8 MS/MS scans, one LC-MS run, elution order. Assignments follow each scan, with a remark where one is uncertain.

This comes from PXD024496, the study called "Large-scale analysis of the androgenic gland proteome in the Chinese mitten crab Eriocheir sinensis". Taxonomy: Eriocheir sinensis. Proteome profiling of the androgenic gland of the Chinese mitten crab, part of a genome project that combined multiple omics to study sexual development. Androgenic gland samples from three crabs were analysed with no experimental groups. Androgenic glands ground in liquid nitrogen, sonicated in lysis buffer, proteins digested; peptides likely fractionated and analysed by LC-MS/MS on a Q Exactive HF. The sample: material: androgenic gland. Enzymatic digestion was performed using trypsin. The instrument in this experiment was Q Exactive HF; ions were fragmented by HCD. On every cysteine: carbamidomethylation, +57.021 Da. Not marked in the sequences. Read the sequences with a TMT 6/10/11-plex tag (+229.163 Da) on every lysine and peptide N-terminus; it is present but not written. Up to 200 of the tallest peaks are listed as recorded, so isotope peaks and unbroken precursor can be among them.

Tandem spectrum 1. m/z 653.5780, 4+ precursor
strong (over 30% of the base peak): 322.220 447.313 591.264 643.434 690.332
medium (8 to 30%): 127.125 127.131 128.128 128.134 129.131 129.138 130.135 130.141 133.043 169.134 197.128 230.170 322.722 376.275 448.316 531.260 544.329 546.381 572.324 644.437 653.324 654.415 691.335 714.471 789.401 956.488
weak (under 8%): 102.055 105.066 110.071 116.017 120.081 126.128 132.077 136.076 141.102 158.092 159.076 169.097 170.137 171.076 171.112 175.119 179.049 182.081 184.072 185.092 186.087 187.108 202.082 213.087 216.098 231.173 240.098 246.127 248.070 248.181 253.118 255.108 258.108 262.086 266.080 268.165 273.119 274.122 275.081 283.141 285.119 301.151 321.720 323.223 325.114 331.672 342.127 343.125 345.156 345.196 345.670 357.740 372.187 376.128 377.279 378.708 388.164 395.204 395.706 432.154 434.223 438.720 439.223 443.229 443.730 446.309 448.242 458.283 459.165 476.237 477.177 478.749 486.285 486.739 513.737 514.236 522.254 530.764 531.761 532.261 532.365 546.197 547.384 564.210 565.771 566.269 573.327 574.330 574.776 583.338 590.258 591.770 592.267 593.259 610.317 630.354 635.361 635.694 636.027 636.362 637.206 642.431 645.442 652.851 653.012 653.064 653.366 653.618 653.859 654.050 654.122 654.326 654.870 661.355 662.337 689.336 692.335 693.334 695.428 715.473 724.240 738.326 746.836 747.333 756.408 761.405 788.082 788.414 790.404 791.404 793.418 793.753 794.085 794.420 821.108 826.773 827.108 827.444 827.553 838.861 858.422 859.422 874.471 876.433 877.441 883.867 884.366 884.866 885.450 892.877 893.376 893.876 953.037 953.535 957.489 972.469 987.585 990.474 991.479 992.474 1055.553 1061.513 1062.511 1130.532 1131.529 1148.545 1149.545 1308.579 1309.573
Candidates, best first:
1. DMN(+0.98)VVSNASCTTNCLAPVAK (99%)
Mods: deamidation on N3; Precursor error: -1.1 ppm; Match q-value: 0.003
What each peak is: 643.434 is y4 | 447.313 is y2 | 690.332 is b4 | 591.264 is b3 | 322.220 is y4^2+ | 644.437 is y4 isotope | 169.134 is int(PV-28) | 789.401 is b5 | 376.275 is y1 | 546.381 is y3 | 714.471 is y5 | 691.335 is b4 isotope | 128.134 is tag reporter | 230.170 is intact tag | 197.128 is int(PV) | 129.138 is tag reporter | 129.131 is tag reporter | 133.043 is immonium C(cam) | 128.128 is tag reporter | 130.141 is tag reporter | 127.131 is tag reporter | 448.316 is y2 isotope | 130.135 is tag reporter | 127.125 is tag reporter | 322.722 is y4^2+ isotope | 592.267 is b3 isotope | 126.128 is tag reporter | 790.404 is b5 isotope | 990.474 is b7 | 876.433 is b6 | 858.422 is b6-18 | 1061.513 is b8 | 202.082 is int(SN) | 715.473 is y5 isotope | 345.196 is b1 | 1148.545 is b9 | 476.237 is b2 | 645.442 is y4 2nd isotope | 547.384 is y3 isotope | 273.119 is int(SNA) | 692.335 is b4 2nd isotope | 377.279 is y1 isotope | 275.081 is int(NC) | 169.097 is int(AP) | 477.177 is int(CTTN) | 827.553 is y6 | 268.165 is int(APV) | 991.479 is b7 isotope | 184.072 is int(SN-18) | 158.092 is int(NA-28) | 791.404 is b5 2nd isotope | 1130.532 is b9-18 | 859.422 is b6-18 isotope | 376.128 is int(TNC) | 1062.511 is b8 isotope | 357.740 is y5^2+ | 187.108 is int(VS) | 1308.579 is b10 | 170.137 is int(PV-28) isotope | 877.441 is b6 isotope | 345.156 is int(CLA) | 246.127 is int(CL-28) | 216.098 is int(TN) | 761.405 is a5 | 1131.529 is b9-18 isotope | 283.141 is int(VSN-18) | 662.337 is a4 | 388.164 is int(NCL) | 301.151 is int(VSN) | 262.086 is int(CT) | 248.070 is int(SC) | 274.122 is int(CL) | 141.102 is int(AP-28) | 186.087 is int(NA) | 255.108 is int(SNA-18) | 231.173 is intact tag isotope | 1149.545 is b9 isotope | 972.469 is b7-18 | 159.076 is int(AS) | 1309.573 is b10 isotope | 171.112 is int(VA) | 448.242 is a2 | 693.334 is b4 3rd isotope | 992.474 is b7 2nd isotope | 323.223 is y4^2+ 2nd isotope | 987.585 is y7 | 372.187 is int(VSNA)

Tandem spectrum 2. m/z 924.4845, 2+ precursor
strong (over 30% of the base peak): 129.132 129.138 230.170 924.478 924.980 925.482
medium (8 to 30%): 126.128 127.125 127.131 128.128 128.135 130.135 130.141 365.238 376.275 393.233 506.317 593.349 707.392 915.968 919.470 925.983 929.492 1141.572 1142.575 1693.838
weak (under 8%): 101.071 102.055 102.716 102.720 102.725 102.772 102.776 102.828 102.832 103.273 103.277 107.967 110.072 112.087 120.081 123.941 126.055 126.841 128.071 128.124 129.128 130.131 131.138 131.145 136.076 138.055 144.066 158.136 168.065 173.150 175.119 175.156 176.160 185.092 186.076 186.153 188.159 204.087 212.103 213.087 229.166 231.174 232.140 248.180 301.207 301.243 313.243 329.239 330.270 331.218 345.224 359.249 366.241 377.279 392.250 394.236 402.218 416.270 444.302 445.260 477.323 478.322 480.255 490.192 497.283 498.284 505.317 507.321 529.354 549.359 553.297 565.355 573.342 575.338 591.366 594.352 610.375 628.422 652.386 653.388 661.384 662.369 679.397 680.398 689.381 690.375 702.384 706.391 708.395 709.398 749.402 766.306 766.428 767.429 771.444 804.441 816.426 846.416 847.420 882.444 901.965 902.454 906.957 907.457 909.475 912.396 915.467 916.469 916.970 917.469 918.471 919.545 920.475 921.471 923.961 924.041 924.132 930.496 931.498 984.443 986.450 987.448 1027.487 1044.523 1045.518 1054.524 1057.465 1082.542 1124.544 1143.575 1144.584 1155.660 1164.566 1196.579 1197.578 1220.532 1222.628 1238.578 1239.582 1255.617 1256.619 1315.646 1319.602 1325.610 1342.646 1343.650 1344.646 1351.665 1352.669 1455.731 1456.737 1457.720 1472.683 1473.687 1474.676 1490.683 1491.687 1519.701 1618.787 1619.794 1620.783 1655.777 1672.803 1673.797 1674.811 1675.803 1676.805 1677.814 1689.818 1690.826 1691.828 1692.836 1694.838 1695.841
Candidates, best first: no confident match

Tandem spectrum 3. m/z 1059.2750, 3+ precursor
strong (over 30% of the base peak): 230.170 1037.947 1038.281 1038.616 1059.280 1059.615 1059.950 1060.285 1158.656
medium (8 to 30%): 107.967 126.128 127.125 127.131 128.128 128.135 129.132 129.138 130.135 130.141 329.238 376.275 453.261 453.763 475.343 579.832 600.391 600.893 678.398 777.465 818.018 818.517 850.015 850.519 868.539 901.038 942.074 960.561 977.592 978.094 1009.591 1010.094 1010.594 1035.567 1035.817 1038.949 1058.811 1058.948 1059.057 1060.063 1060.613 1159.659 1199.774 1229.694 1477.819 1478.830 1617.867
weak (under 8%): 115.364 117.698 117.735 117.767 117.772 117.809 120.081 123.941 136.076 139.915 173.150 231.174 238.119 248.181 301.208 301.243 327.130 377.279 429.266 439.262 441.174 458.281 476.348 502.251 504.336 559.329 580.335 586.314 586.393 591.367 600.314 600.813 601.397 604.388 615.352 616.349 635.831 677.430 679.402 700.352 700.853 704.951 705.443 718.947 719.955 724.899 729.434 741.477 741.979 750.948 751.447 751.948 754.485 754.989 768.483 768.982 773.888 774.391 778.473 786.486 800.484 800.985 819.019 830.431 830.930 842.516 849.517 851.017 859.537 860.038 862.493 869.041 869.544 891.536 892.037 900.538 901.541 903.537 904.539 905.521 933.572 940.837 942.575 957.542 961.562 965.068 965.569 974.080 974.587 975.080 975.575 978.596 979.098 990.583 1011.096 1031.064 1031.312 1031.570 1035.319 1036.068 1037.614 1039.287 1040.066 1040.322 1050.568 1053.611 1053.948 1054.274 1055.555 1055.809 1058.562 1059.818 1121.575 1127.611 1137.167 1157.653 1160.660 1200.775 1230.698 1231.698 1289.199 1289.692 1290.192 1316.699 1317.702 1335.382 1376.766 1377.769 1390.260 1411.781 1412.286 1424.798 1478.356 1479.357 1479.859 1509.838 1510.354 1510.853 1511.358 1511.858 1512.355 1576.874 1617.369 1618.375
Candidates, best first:
1. VETGILKPGM(+15.99)VVTFAPTGPTTEVK (75%)
2. something unlisted (25%)
What each peak is: 1059.615 is precursor^3+ isotope | 1059.950 is precursor^3+ 2nd isotope | 1059.280 is precursor^3+ | 1060.285 is precursor^3+ 3rd isotope | 1038.281 is precursor-64^3+ isotope | 1038.616 is precursor-64^3+ 2nd isotope | 1158.656 is y9 | 1037.947 is precursor-64^3+ | 230.170 is intact tag | 127.125 is tag reporter | 127.131 is tag reporter | 130.141 is tag reporter | 376.275 is y1 | 128.135 is tag reporter | 126.128 is tag reporter | 128.128 is tag reporter | 129.132 is tag reporter | 129.138 is tag reporter | 600.391 is b7^2+ | 1038.949 is precursor-64^3+ 3rd isotope | 1009.591 is b15^2+ | 1159.659 is y9 isotope | 1010.094 is b15^2+ isotope | 130.135 is tag reporter | 475.343 is y2 | 901.038 is b13^2+ isotope | 600.893 is b7^2+ isotope | 579.832 is y9^2+ | 1229.694 is y10 | 850.015 is b12^2+ | 960.561 is y7 | 1010.594 is b15^2+ 2nd isotope | 1199.774 is b7 | 329.238 is b1 | 1477.819 is y12 | 850.519 is b12^2+ isotope | 1478.830 is y12 isotope | 903.537 is y6 | 900.538 is b13^2+ | 1230.698 is y10 isotope | 580.335 is y9^2+ isotope | 458.281 is b2 | 729.434 is b5 | 301.243 is a1 | 1160.660 is y9 2nd isotope | 1053.611 is precursor-17^3+ | 750.948 is b10^2+ | 1376.766 is y11 | 842.516 is b6 | 1200.775 is b7 isotope | 1053.948 is precursor-17^3+ isotope | 974.587 is b14^2+ isotope | 601.397 is b7^2+ 2nd isotope | 751.447 is b10^2+ isotope | 974.080 is b14^2+ | 1054.274 is precursor-17^3+ 2nd isotope | 616.349 is b4 | 965.569 is b14-17^2+ | 800.985 is b11^2+ isotope | 1377.769 is y11 isotope | 891.536 is b13-18^2+ | 559.329 is b3 | 961.562 is y7 isotope | 800.484 is b11^2+ | 1011.096 is b15^2+ 3rd isotope | 705.443 is y4 | 615.352 is y10^2+ | 604.388 is y3 | 965.068 is b14-18^2+ | 901.541 is b13^2+ 2nd isotope | 377.279 is y1 isotope | 904.539 is y6 isotope | 1231.698 is y10 2nd isotope | 231.174 is intact tag isotope | 677.430 is b9^2+ | 1576.874 is y13 | 120.081 is immonium F | 751.948 is b10^2+ 2nd isotope | 476.348 is y2 isotope | 892.037 is b13-18^2+ isotope | 851.017 is b12^2+ 2nd isotope

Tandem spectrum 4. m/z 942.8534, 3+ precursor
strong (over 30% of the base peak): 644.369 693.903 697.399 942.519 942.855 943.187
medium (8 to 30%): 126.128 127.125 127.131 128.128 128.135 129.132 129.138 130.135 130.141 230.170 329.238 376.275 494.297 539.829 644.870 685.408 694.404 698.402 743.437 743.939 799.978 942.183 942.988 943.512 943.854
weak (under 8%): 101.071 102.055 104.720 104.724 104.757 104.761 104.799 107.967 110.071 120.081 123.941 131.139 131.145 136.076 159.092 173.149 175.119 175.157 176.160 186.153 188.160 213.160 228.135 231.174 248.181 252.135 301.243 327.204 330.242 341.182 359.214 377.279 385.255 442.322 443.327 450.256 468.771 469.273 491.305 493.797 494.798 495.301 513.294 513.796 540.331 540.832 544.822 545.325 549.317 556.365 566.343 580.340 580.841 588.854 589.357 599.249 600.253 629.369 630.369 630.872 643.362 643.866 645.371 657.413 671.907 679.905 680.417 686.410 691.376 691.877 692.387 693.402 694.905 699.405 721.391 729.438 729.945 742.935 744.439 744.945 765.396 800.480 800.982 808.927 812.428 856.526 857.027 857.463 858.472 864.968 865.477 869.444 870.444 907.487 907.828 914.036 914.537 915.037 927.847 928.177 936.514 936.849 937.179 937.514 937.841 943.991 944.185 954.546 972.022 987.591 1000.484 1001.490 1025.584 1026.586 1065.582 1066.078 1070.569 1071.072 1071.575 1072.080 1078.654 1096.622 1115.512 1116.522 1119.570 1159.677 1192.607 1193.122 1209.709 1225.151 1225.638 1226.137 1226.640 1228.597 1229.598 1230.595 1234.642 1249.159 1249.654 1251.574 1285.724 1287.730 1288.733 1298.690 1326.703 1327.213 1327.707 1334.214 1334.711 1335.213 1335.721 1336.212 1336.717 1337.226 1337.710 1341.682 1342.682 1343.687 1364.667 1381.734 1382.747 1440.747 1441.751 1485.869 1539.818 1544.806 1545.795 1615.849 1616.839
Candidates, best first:
1. VINEPTAAALAYGMDKTEDK selected as M+2 (99%)
Mods: only the fixed ones
What each peak is: 942.519 is precursor^3+ isotope | 942.855 is precursor^3+ 2nd isotope | 943.187 is precursor^3+ 3rd isotope | 230.170 is intact tag | 128.128 is tag reporter | 130.141 is tag reporter | 129.132 is tag reporter | 129.138 is tag reporter | 126.128 is tag reporter | 128.135 is tag reporter | 130.135 is tag reporter | 127.125 is tag reporter | 376.275 is y1 | 127.131 is tag reporter | 329.238 is b1 | 942.183 is precursor^3+ | 685.408 is b4 | 539.829 is y5^2+ | 540.331 is y5^2+ isotope | 442.322 is b2 | 301.243 is a1 | 1071.072 is y16^2+ isotope | 556.365 is b3 | 936.849 is precursor-17^3+ isotope | 937.514 is precursor-17^3+ 3rd isotope | 686.410 is b4 isotope | 937.179 is precursor-17^3+ 2nd isotope | 1071.575 is y16^2+ 2nd isotope | 936.514 is precursor-17^3+ | 1070.569 is y16^2+ | 657.413 is a4 | 377.279 is y1 isotope | 231.174 is intact tag isotope | 1381.734 is y8 | 136.076 is immonium Y | 1096.622 is b9 | 721.391 is y4 | 691.877 is y8^2+ isotope | 540.832 is y5^2+ 2nd isotope | 1382.747 is y8 isotope | 330.242 is b1 isotope | 1072.080 is y16^2+ 3rd isotope | 491.305 is y2 | 954.546 is b7 | 443.327 is b2 isotope | 864.968 is y11^2+ | 691.376 is y8^2+ | 102.055 is immonium E | 865.477 is y11^2+ isotope | 131.139 is tag reporter | 1078.654 is y5 | 1616.839 is y10 isotope | 1544.806 is y9 | 1209.709 is b10 | 1026.586 is b8 isotope | 1025.584 is b8 | 1615.849 is y10 | 1225.151 is b19^2+ | 131.145 is tag reporter

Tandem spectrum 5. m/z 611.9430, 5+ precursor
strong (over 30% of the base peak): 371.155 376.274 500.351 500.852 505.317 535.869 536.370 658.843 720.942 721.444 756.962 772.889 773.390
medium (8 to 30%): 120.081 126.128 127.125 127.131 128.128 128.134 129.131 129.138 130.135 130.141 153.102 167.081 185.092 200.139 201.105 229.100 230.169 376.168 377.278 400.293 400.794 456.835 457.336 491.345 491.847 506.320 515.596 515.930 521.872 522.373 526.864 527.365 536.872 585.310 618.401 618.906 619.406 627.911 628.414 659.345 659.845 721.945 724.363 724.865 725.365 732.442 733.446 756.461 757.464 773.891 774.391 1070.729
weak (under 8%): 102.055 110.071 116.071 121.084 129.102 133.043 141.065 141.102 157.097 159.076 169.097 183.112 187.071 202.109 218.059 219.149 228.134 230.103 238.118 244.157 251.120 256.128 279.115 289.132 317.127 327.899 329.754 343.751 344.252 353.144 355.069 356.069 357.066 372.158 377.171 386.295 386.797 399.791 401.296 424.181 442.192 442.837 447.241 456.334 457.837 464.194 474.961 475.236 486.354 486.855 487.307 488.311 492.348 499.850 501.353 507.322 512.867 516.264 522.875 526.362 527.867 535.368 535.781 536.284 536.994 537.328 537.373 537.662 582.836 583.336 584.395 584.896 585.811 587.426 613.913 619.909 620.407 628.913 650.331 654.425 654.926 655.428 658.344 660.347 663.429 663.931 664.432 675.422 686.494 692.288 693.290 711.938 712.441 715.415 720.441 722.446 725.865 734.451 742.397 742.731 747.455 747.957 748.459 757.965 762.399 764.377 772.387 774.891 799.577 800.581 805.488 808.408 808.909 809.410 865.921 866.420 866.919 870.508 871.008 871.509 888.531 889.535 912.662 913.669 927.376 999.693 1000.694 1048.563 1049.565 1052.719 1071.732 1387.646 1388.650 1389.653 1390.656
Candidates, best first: unknown

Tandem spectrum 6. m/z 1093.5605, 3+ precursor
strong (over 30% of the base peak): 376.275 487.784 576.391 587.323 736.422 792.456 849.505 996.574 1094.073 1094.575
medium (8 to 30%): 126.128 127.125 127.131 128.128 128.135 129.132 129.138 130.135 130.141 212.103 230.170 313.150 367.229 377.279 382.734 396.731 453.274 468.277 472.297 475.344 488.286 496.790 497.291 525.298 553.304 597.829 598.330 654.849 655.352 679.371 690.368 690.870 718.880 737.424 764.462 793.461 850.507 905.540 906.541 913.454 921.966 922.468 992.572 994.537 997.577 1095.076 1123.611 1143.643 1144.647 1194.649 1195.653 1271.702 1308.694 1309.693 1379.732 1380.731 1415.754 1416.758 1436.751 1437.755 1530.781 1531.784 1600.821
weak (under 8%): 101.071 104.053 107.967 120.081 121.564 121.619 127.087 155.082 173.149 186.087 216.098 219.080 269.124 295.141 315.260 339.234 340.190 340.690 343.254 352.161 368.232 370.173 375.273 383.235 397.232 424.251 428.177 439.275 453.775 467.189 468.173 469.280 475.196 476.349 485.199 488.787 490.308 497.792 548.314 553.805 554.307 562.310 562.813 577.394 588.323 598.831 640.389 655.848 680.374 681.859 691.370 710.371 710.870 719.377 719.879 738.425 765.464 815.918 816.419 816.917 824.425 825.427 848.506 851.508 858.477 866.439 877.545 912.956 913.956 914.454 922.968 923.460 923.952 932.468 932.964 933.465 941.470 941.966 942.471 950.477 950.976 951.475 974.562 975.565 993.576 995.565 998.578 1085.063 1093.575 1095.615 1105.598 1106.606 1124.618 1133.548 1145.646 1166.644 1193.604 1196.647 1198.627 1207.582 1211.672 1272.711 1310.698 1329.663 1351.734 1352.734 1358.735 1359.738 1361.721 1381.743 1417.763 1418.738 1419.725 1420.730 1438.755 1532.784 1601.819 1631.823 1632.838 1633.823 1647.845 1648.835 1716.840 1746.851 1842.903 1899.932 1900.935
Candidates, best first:
1. HTGPGILSMANAGPNTN(+0.98)GSQFFLCTVK (99%)
Mods: deamidation on N17; Precursor error: -1.0 ppm; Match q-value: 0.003
What each peak is: 376.275 is y1 | 736.422 is y4 | 849.505 is y5 | 487.784 is b8-18^2+ | 996.574 is y6 | 576.391 is y3 | 792.456 is b6 | 230.170 is intact tag | 1143.643 is y7 | 905.540 is b7 | 1379.732 is b12 | 475.344 is y2 | 127.131 is tag reporter | 1308.694 is b11 | 737.424 is y4 isotope | 496.790 is b8^2+ | 690.368 is b12^2+ | 126.128 is tag reporter | 1436.751 is b13 | 488.286 is b8-18^2+ isotope | 129.132 is tag reporter | 997.577 is y6 isotope | 367.229 is b1 | 128.135 is tag reporter | 129.138 is tag reporter | 1530.781 is y11 | 130.141 is tag reporter | 850.507 is y5 isotope | 128.128 is tag reporter | 1144.647 is y7 isotope | 1415.754 is y10 | 597.829 is b10^2+ | 396.731 is b6^2+ | 453.274 is b7^2+ | 130.135 is tag reporter | 127.125 is tag reporter | 654.849 is b11^2+ | 468.277 is b2 | 212.103 is int(PN) | 1194.649 is b10 | 1437.755 is b13 isotope | 1309.693 is b11 isotope | 1123.611 is b9 | 1380.731 is b12 isotope | 690.870 is b12^2+ isotope | 1531.784 is y11 isotope | 553.304 is b9-18^2+ | 764.462 is a6 | 525.298 is b3 | 921.966 is y14^2+ | 906.541 is b7 isotope | 922.468 is y14^2+ isotope | 313.150 is int(PNT) | 1416.758 is y10 isotope | 497.291 is b8^2+ isotope | 992.572 is b8 | 655.352 is b11^2+ isotope | 718.880 is b13^2+ | 679.371 is b5 | 1195.653 is b10 isotope | 598.330 is b10^2+ isotope | 1271.702 is y8 | 793.461 is b6 isotope | 913.454 is y14-17^2+ | 377.279 is y1 isotope | 577.394 is y3 isotope | 950.477 is y15^2+ | 1438.755 is b13 2nd isotope | 1358.735 is y9 | 974.562 is b8-18 | 1631.823 is y12 | 340.190 is b5^2+ | 562.310 is b9^2+ | 1145.646 is y7 2nd isotope | 951.475 is y15^2+ 2nd isotope | 453.775 is b7^2+ isotope | 397.232 is b6^2+ isotope | 1124.618 is b9 isotope | 428.177 is int(PNTN(+0.98)) | 998.578 is y6 2nd isotope | 1417.763 is y10 2nd isotope | 950.976 is y15^2+ isotope | 216.098 is int(NT) | 1310.698 is b11 2nd isotope | 1272.711 is y8 isotope | 1359.738 is y9 isotope | 295.141 is int(PNT-18) | 485.199 is int(PNTN(+0.98)G) | 1381.743 is b12 2nd isotope | 488.787 is b8-18^2+ 2nd isotope | 922.968 is y14^2+ 2nd isotope | 553.805 is b9-18^2+ isotope | 912.956 is y14-18^2+ | 1105.598 is b9-18 | 710.371 is b13-17^2+ | 942.471 is y15-17^2+ isotope | 1419.725 is b13-17 | 340.690 is b5^2+ isotope | 932.964 is b17^2+ isotope | 993.576 is b8 isotope | 765.464 is a6 isotope | 1196.647 is b10 2nd isotope | 738.425 is y4 2nd isotope | 914.454 is y14-17^2+ 2nd isotope | 1532.784 is y11 2nd isotope | 941.966 is y15-17^2+ | 816.419 is y12^2+ | 655.848 is b11^2+ 2nd isotope | 1418.738 is b13-18 | 120.081 is immonium F | 269.124 is int(GPN) | 1106.606 is b9-18 isotope | 1351.734 is a12 | 1632.838 is y12 isotope | 155.082 is int(GP) | 104.053 is immonium M | 719.377 is b13^2+ isotope | 476.349 is y2 isotope | 933.465 is b17^2+ 2nd isotope | 913.956 is y14-17^2+ isotope | 932.468 is b17^2+ | 1352.734 is a12 isotope | 186.087 is int(AN) | 975.565 is b8-18 isotope | 680.374 is b5 isotope | 824.425 is b15^2+ | 562.813 is b9^2+ isotope | 719.879 is b13^2+ 2nd isotope | 370.173 is int(GPNT) | 1899.932 is y15 | 691.370 is b12^2+ 2nd isotope | 866.439 is b16-17^2+ | 368.232 is b1 isotope | 1361.721 is b12-18 | 1900.935 is y15 isotope | 851.508 is y5 2nd isotope | 816.917 is y12^2+ isotope | 598.831 is b10^2+ 2nd isotope | 127.087 is int(GP-28) | 469.280 is b2 isotope | 941.470 is y15-18^2+ | 101.071 is immonium Q | 1648.835 is b15 isotope | 1647.845 is b15 | 1133.548 is b21-17^2+ | 710.870 is b13-17^2+ isotope | 877.545 is a7 | 339.234 is a1 | 1095.615 is a9 | 497.792 is b8^2+ 2nd isotope | 681.859 is b12-17^2+ | 554.307 is b9-18^2+ 2nd isotope | 219.080 is int(SM) | 1420.730 is b13-17 isotope | 815.918 is b15-17^2+

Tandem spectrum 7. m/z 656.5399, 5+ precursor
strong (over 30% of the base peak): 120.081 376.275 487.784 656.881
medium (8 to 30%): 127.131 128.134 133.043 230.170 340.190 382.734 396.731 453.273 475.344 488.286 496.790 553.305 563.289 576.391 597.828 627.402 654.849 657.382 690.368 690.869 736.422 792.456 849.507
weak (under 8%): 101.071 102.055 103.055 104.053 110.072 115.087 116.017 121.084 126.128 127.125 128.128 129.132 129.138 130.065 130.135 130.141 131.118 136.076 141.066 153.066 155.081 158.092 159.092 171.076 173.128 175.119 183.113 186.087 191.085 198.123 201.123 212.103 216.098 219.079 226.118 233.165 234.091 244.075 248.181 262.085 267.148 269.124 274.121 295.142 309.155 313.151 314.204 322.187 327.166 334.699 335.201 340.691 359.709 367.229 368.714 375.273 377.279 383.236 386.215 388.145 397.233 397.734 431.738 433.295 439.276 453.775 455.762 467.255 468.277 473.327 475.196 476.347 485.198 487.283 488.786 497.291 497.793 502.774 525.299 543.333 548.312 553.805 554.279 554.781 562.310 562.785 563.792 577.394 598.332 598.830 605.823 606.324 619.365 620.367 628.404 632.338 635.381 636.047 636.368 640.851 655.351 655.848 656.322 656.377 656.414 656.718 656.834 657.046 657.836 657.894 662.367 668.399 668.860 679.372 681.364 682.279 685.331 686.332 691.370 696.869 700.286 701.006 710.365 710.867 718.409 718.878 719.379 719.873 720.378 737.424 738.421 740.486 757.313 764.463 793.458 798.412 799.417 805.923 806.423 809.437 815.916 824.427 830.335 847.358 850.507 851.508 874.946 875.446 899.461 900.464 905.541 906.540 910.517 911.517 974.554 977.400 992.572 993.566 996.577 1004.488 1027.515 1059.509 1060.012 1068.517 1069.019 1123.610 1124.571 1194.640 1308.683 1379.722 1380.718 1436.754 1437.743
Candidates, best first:
1. HTGPGILSMANAGPNTN(+0.98)GSQFFLCTVK (85%)
2. something unlisted (15%)
Mods: deamidation on N17; Precursor error: +0.1 ppm
What each peak is: 120.081 is immonium F | 376.275 is y1 | 487.784 is b8-18^2+ | 475.344 is y2 | 576.391 is y3 | 736.422 is y4 | 396.731 is b6^2+ | 453.273 is b7^2+ | 597.828 is b10^2+ | 496.790 is b8^2+ | 340.190 is b5^2+ | 654.849 is b11^2+ | 553.305 is b9-18^2+ | 488.286 is b8-18^2+ isotope | 230.170 is intact tag | 690.368 is b12^2+ | 792.456 is b6 | 849.507 is y5 | 690.869 is b12^2+ isotope | 127.131 is tag reporter | 133.043 is immonium C(cam) | 128.134 is tag reporter | 126.128 is tag reporter | 129.132 is tag reporter | 226.118 is int(AGP) | 377.279 is y1 isotope | 130.141 is tag reporter | 737.424 is y4 isotope | 128.128 is tag reporter | 397.233 is b6^2+ isotope | 655.351 is b11^2+ isotope | 127.125 is tag reporter | 598.332 is b10^2+ isotope | 718.878 is b13^2+ | 562.310 is b9^2+ | 121.084 is immonium F isotope | 577.394 is y3 isotope | 497.291 is b8^2+ isotope | 130.135 is tag reporter | 453.775 is b7^2+ isotope | 679.372 is b5 | 129.138 is tag reporter | 212.103 is int(PN) | 905.541 is b7 | 476.347 is y2 isotope | 525.299 is b3 | 719.379 is b13^2+ isotope | 367.229 is b1 | 691.370 is b12^2+ 2nd isotope | 340.691 is b5^2+ isotope | 104.053 is immonium M | 553.805 is b9-18^2+ isotope | 368.714 is y4^2+ | 186.087 is int(AN) | 101.071 is immonium Q | 488.786 is b8-18^2+ 2nd isotope | 793.458 is b6 isotope | 216.098 is int(NT) | 992.572 is b8 | 850.507 is y5 isotope | 295.142 is int(FF) | 173.128 is int(LS-28) | 764.463 is a6 | 718.409 is y4-18 | 996.577 is y6 | 313.151 is int(PNT) | 655.848 is b11^2+ 2nd isotope | 468.277 is b2 | 201.123 is int(LS) | 359.709 is y4-18^2+ | 314.204 is int(ILS) | 1436.754 is b13 | 183.113 is int(LS-18) | 1123.610 is b9 | 681.364 is b12-18^2+ | 824.427 is b15^2+ | 244.075 is int(CT-18) | 155.081 is int(GP) | 1060.012 is b20-17^2+ | 497.793 is b8^2+ 2nd isotope | 397.734 is b6^2+ 2nd isotope | 906.540 is b7 isotope | 267.148 is int(FF-28) | 1004.488 is b19^2+ | 262.085 is int(CT) | 274.121 is int(LC) | 738.421 is y4 2nd isotope | 110.072 is immonium H | 1308.683 is b11 | 710.867 is b13-17^2+ isotope | 269.124 is int(GPN) | 598.830 is b10^2+ 2nd isotope | 851.508 is y5 2nd isotope | 191.085 is int(SM-28) | 158.092 is int(AN-28) | 974.554 is b8-18 | 219.079 is int(SM) | 1379.722 is b12 | 1380.718 is b12 isotope | 1068.517 is b20^2+ | 234.091 is int(CT-28) | 874.946 is b16^2+ | 1069.019 is b20^2+ isotope | 875.446 is b16^2+ isotope | 815.916 is b15-17^2+ | 1194.640 is b10 | 485.198 is int(PNTN(+0.98)G) | 710.365 is b13-17^2+ | 388.145 is int(NTN(+0.98)G) | 1059.509 is b20-18^2+

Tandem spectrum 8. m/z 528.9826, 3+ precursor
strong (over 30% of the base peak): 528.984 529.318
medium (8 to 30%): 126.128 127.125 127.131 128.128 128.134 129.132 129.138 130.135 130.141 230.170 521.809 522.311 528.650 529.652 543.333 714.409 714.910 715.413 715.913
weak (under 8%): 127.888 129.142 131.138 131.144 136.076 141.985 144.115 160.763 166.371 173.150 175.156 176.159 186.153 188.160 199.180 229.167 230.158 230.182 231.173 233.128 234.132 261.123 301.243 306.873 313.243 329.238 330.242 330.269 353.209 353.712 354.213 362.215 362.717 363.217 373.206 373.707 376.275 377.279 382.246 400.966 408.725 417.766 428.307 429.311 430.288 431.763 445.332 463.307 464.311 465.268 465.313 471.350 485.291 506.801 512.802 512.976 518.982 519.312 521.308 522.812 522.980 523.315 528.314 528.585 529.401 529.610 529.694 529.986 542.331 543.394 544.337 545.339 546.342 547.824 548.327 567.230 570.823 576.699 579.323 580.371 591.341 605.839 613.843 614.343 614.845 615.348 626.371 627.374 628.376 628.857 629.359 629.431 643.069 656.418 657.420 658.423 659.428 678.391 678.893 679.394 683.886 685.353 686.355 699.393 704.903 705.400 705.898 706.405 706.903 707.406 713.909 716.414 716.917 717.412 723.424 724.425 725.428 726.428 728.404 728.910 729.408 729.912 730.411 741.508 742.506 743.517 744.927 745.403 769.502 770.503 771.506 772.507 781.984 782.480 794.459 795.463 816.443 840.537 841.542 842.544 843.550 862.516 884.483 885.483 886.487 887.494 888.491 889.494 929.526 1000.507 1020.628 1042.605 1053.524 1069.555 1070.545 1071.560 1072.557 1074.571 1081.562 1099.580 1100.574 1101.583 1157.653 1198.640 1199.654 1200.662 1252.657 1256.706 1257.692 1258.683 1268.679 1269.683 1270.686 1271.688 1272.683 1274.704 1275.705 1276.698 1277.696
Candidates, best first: not identified